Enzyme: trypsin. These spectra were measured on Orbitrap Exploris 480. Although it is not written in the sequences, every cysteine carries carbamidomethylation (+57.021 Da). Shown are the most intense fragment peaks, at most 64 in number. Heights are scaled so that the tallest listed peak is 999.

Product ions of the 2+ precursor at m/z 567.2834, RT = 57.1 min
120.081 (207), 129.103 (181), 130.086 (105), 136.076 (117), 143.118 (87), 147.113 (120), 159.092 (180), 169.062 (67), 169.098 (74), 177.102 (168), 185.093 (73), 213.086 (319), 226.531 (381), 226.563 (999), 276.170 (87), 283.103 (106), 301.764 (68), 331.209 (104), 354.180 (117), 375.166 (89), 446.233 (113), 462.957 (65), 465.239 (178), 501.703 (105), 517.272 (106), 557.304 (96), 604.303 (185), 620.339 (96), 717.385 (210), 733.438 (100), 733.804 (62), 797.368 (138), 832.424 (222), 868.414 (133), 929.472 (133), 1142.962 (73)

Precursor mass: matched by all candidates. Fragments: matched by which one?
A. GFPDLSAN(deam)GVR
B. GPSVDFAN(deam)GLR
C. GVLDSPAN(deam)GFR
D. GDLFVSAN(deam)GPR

A

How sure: 99%
What each peak is: {"120.081": "Imm-F", "177.102": "a2", "331.209": "y3", "446.233": "y4", "465.239": "y9²⁺", "517.272": "y5", "604.303": "y6", "717.385": "y7", "832.424": "y8", "929.472": "y9"}